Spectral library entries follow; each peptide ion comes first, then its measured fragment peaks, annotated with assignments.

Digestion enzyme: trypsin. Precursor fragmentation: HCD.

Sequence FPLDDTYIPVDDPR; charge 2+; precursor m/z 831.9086
{100.788, 217},{110.072, 491},
{115.674, 170},{120.082, 962} (immonium F),
{120.793, 228},{129.103, 348},
{136.076, 432} (immonium Y),{147.113, 202},
{148.081, 196},{158.201, 177},
{159.236, 173},{175.120, 685} (y1),
{183.150, 646} (int. PL-CO),{186.124, 337},
{199.181, 494},{201.125, 213},
{211.144, 253} (int. PL),{214.120, 358},
{214.516, 208},{217.134, 866} (a2),
{227.103, 223},{227.176, 245},
{245.129, 619} (b2),{254.163, 192} (y2-H2O),
{255.145, 260} (y2-NH3),{261.160, 274},
{272.172, 9999} (y2),{272.206, 364},
{283.102, 178},{292.093, 196},
{295.246, 205},{303.296, 191},
{303.332, 417},{326.173, 827} (int. PLD),
{407.195, 373},{427.183, 316} (int. PVDD),
{441.201, 964} (int. PLDD),{442.211, 216},
{473.240, 241} (b4),{477.164, 197},
{495.172, 328} (int. DDTY),{517.298, 420},
{542.244, 294} (int. PLDDT),{588.265, 318} (b5),
{687.311, 240},{698.349, 2184} (y6),
{705.315, 620} (int. PLDDTY),{811.434, 524} (y7),
{814.384, 262},{818.394, 320},
{824.377, 218},{852.379, 467} (b7),
{857.488, 320},{892.479, 248},
{937.459, 371},{965.457, 287} (b8),
{974.495, 449} (y8),{1075.558, 268},
{1076.536, 225},{1190.563, 395} (y10),
{1305.593, 798} (y11),{1418.693, 286} (y12)
Reliability: 0.99

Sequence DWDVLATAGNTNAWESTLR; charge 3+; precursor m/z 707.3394
{120.081, 336},{129.102, 174},
{130.065, 276},{136.076, 439},
{143.046, 260},{145.097, 199},
{159.092, 518} (immonium W),{169.134, 178},
{169.911, 133},{173.092, 193},
{173.129, 308},{175.118, 249} (y1),
{185.129, 195},{199.180, 868},
{201.087, 203},{201.123, 1118},
{211.143, 145},{216.097, 227},
{227.175, 572},{229.118, 1306},
{253.118, 1064},{274.118, 917} (a2),
{284.103, 274} (b2-H2O),{286.176, 201} (int. LAT),
{302.113, 926} (b2),{303.331, 374},
{314.205, 795},{316.150, 424},
{328.187, 173} (int. DVL),{342.152, 209},
{342.202, 9999},{342.250, 291},
{366.203, 639},{401.177, 178} (int. NTNA),
{409.282, 570},{411.224, 578},
{417.139, 1177} (b3),{427.290, 2086},
{429.234, 939},{455.287, 1285},
{476.281, 637} (y4),{514.321, 326},
{516.210, 448} (b4),{524.305, 206},
{542.317, 555},{605.325, 959} (y5),
{606.319, 184},{606.858, 159},
{629.298, 247},{689.387, 261},
{791.403, 1169} (y6),{862.439, 695} (y7),
{976.479, 597} (y8),{1077.528, 338} (y9),
{1102.517, 231},{1191.579, 208} (y10),
{1231.594, 200},{1248.600, 358} (y11)
Reliability: 0.99

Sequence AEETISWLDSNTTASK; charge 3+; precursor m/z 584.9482
{101.071, 1138},{102.055, 1142} (immonium E),
{120.081, 892},{129.102, 1033} (y1-H2O),
{130.065, 2793},{130.087, 433} (y1-NH3),
{132.081, 382},{136.076, 440},
{147.113, 1244} (y1),{155.082, 753},
{158.093, 444},{159.092, 6171} (immonium W),
{173.092, 3908} (a2),{175.072, 381},
{177.102, 342},{185.092, 632},
{187.087, 1174},{187.145, 787} (int. TI-CO),
{199.181, 3974},{201.087, 4189} (b2),
{201.121, 731},{212.104, 492},
{213.087, 1118} (int. ET-H2O),{215.140, 520} (int. TI),
{227.175, 1319},{229.119, 763} (int. LD),
{230.114, 412},{231.098, 530} (int. ET),
{234.145, 1565} (y2),{242.151, 498},
{246.123, 1169} (int. SW-CO),{256.108, 357} (int. SW-H2O),
{259.093, 405} (int. EE),{272.175, 670},
{274.118, 2202} (int. SW),{305.181, 1431} (y3),
{310.120, 504},{324.120, 365},
{324.228, 446},{326.171, 915},
{330.130, 1101} (b3),{342.130, 928},
{355.234, 419},{357.236, 500},
{369.193, 310},{389.239, 727},
{406.229, 1612} (y4),{413.160, 1433},
{418.157, 358} (int. DSNT),{431.172, 980} (b4),
{453.778, 415},{454.272, 338},
{456.187, 498},{457.205, 348},
{462.785, 969},{482.190, 464},
{483.178, 583},{500.201, 530},
{501.196, 520},{502.319, 636},
{507.277, 1398} (y5),{516.267, 378} (a5),
{526.252, 1069} (b5-H2O),{544.261, 589} (b5),
{554.226, 507},{572.234, 563},
{595.272, 547},{604.301, 329},
{613.281, 857} (b6-H2O),{621.322, 1540} (y6),
{627.297, 392},{631.290, 534} (b6),
{668.273, 1115},{686.282, 491},
{690.342, 424} (y7-H2O),{691.326, 325} (y7-NH3),
{708.353, 3947} (y7),{712.463, 1163},
{713.465, 2272},{781.355, 710},
{788.351, 348},{799.358, 784} (b7-H2O),
{805.367, 1628} (y8-H2O),{806.360, 1126} (y8-NH3),
{813.509, 822},{814.512, 1852},
{823.378, 9999} (y8),{855.410, 315},
{907.534, 372},{918.454, 646} (y9-H2O),
{919.436, 678} (y9-NH3),{924.556, 913},
{925.548, 1510},{936.463, 3076} (y9),
{941.561, 446},{942.574, 2002},
{1055.652, 675},{1122.538, 489} (y10),
{1209.569, 659} (y11),{1210.555, 364}
Reliability: 0.99

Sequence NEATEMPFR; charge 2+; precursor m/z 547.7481
{101.071, 1011},{102.055, 1627} (immonium E),
{110.072, 1759},{115.087, 5351},
{120.081, 9999} (immonium F),{129.102, 5073},
{130.086, 2253},{136.076, 7529},
{143.081, 5512},{143.118, 768},
{147.113, 4802},{157.097, 989},
{157.134, 930},{159.077, 976},
{159.091, 671},{169.133, 931},
{171.113, 881},{173.128, 1131},
{175.119, 2284} (y1),{181.061, 1294},
{183.113, 657},{183.149, 746},
{185.093, 1023},{185.165, 765},
{187.072, 1442},{191.118, 4135},
{197.129, 653},{199.071, 1293},
{199.181, 1322},{200.139, 892},
{201.123, 1680},{207.113, 1267},
{216.098, 2402} (a2),{217.082, 1106},
{219.113, 2462},{226.082, 1473} (b2-H2O),
{226.155, 839},{228.134, 659},
{233.130, 1949},{233.164, 3393},
{244.092, 2939} (b2),{244.165, 5400},
{245.076, 1406},{248.160, 2568},
{249.159, 3596},{258.108, 5058},
{260.197, 1153},{261.125, 1015},
{261.160, 1208},{270.146, 715},
{270.182, 1067},{272.171, 928},
{277.155, 1023},{291.153, 767},
{297.119, 705} (b3-H2O),{301.149, 1407},
{301.188, 894},{315.130, 1300} (b3),
{329.145, 2057},{359.194, 1706},
{377.204, 1240},{402.221, 892},
{406.159, 668},{417.171, 1462},
{419.240, 2223} (y3),{465.250, 1085},
{465.751, 4560},{497.281, 914},
{506.245, 1549},{530.256, 892},
{550.279, 2551} (y4),{561.291, 1847},
{603.322, 677},{633.319, 1126},
{653.313, 6855},{679.318, 1811} (y5),
{704.361, 1178},{718.350, 857},
{732.378, 695},{738.383, 830},
{746.410, 862},{766.398, 3298},
{780.370, 3564} (y6),{802.395, 638},
{803.404, 797},{804.404, 934},
{817.440, 1349},{832.413, 2859},
{833.415, 8207},{837.433, 2038},
{851.407, 5117} (y7),{856.523, 1196},
{874.439, 1196},{875.447, 2264},
{930.493, 1250},{952.460, 4055},
{980.466, 1576},{981.430, 1016},
{990.428, 1188},{1023.497, 696}
Reliability: 0.99